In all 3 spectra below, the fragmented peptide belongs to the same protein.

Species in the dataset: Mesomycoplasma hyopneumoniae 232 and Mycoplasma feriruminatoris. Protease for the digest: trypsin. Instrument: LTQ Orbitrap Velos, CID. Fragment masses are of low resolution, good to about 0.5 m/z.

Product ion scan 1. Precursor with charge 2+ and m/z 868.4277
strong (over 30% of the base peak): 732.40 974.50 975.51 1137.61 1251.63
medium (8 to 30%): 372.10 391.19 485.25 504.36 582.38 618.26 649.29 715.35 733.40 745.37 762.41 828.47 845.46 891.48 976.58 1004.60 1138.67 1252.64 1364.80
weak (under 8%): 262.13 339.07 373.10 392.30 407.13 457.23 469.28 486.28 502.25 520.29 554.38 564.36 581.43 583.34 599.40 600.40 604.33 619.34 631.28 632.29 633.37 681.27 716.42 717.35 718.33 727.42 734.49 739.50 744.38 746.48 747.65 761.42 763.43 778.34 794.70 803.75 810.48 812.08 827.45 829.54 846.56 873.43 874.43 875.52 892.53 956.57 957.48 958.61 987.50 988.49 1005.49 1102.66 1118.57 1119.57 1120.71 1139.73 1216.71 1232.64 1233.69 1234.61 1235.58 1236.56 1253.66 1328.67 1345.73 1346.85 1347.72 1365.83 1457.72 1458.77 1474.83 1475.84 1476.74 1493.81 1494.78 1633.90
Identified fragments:
| m/z | ion |
|---|---|
| 262.13 | y2 |
| 391.19 | y3 |
| 504.36 | y4 |
| 618.26 | y5 |
| 732.40 | y6 |
| 845.46 | y7 |
| 974.50 | y8 |
| 1137.61 | y9 |
| 1251.63 | y10 |
| 1364.80 | y11 |
| 1493.81 | y12 |
| 372.10 | b3 |
| 485.25 | b4 |
| 599.40 | b5 |
| 762.41 | b6 |
| 891.48 | b7 |
| 1004.60 | b8 |
| 1118.57 | b9 |
| 1232.64 | b10 |
| 1345.73 | b11 |
| 1474.83 | b12 |
| 715.35 | y6-NH3 |
| 827.45 | y7-H2O |
| 828.47 | y7-NH3 |
| 956.57 | y8-H2O |
| 957.48 | y8-NH3 |
| 1234.61 | y10-NH3 |
| 581.43 | b5-H2O |
| 582.38 | b5-NH3 |
| 744.38 | b6-H2O |
| 745.37 | b6-NH3 |
| 873.43 | b7-H2O |
| 874.43 | b7-NH3 |
| 987.50 | b8-NH3 |
| 1328.67 | b11-NH3 |
| 1457.72 | b12-NH3 |
| 457.23 | a4 |
| 373.10 | b3 13C |
| 392.30 | y3 13C |
| 583.34 | b5-NH3 13C |
| 619.34 | y5 13C |
| 716.42 | y6-NH3 13C |
| 733.40 | y6 13C |
| 746.48 | b6-NH3 13C |
| 763.43 | b6 13C |
| 829.54 | y7-NH3 13C |
| 846.56 | y7 13C |
| 875.52 | b7-NH3 13C |
| 892.53 | b7 13C |
| 958.61 | y8-NH3 13C |
| 975.51 | y8 13C |
| 988.49 | b8-NH3 13C |
| 1005.49 | b8 13C |
| 1138.67 | y9 13C |
| 1235.58 | y10-NH3 13C |
| 1252.64 | y10 13C |
| 1346.85 | b11 13C |
| 1365.83 | y11 13C |
| 1458.77 | b12-NH3 13C |
| 1494.78 | y12 13C |
Likeliest peptide: IEEINYEINNLESR
Match confidence: firm
Runners-up: none close

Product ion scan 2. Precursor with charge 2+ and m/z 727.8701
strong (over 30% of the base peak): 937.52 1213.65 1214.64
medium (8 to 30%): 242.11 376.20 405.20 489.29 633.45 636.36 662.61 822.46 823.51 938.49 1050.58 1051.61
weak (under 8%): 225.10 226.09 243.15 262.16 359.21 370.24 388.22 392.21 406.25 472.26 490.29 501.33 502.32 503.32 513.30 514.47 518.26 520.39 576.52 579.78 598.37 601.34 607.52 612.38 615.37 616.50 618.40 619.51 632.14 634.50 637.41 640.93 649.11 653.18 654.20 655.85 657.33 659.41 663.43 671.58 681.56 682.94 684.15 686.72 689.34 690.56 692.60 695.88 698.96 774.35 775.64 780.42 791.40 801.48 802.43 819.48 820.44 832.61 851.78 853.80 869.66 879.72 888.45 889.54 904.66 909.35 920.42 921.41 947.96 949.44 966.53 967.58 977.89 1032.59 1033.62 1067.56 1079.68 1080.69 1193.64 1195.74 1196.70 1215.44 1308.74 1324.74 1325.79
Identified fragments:
| m/z | ion |
|---|---|
| 376.20 | y3 |
| 489.29 | y4 |
| 636.36 | y5 |
| 822.46 | y6 |
| 937.52 | y7 |
| 1050.58 | y8 |
| 1213.65 | y9 |
| 607.52 | y9++ |
| 671.58 | y10++ |
| 242.11 | b2 |
| 405.20 | b3 |
| 518.26 | b4 |
| 633.45 | b5 |
| 819.48 | b6 |
| 966.53 | b7 |
| 1079.68 | b8 |
| 359.21 | y3-NH3 |
| 1196.70 | y9-NH3 |
| 1324.74 | y10-NH3 |
| 662.61 | y10-H2O++ |
| 225.10 | b2-NH3 |
| 406.25 | b3 13C |
| 634.50 | b5 13C |
| 637.41 | y5 13C |
| 820.44 | b6 13C |
| 823.51 | y6 13C |
| 938.49 | y7 13C |
| 967.58 | b7 13C |
| 1051.61 | y8 13C |
| 1080.69 | b8 13C |
| 1214.64 | y9 13C |
Likeliest peptide: IQYLDWFLNDK
Match confidence: firm
Runners-up: none close

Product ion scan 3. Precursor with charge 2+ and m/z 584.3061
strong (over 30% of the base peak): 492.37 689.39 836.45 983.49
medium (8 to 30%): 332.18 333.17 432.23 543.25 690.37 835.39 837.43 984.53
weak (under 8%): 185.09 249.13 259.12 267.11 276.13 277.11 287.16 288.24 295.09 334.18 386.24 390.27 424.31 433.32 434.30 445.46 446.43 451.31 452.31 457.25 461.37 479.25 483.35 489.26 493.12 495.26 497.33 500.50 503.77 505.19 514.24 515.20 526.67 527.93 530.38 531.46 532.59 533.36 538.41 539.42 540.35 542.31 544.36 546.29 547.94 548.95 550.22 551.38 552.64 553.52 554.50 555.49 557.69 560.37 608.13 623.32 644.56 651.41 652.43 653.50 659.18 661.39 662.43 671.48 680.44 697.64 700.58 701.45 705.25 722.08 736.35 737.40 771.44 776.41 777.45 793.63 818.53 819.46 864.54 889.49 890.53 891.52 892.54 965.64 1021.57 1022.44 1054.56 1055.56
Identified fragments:
| m/z | ion |
|---|---|
| 333.17 | y3 |
| 432.23 | y4 |
| 689.39 | y6 |
| 836.45 | y7 |
| 983.49 | y8 |
| 492.37 | y8++ |
| 1054.56 | y9 |
| 185.09 | b2 |
| 332.18 | b3 |
| 479.25 | b4 |
| 736.35 | b6 |
| 835.39 | b7 |
| 1021.57 | b9 |
| 542.31 | y5-H2O |
| 543.25 | y5-NH3 |
| 819.46 | y7-NH3 |
| 461.37 | b4-H2O |
| 451.31 | a4 |
| 433.32 | y4 13C |
| 544.36 | y5-NH3 13C |
| 690.37 | y6 13C |
| 737.40 | b6 13C |
| 837.43 | y7 13C |
| 984.53 | y8 13C |
| 1022.44 | b9 13C |
| 1055.56 | y9 13C |
Likeliest peptide: LAFFEQVGEK
Match confidence: firm
Runners-up: none close

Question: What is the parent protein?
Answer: ABC transporter protein (mhp625, Q5ZZT2, Mesomycoplasma hyopneumoniae).

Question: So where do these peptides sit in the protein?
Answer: IEEINYEINNLESR (414-427), IQYLDWFLNDK (429-439), LAFFEQVGEK (501-510).

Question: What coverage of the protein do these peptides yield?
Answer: The coverage comes to 35 of 570 residues, or 6%.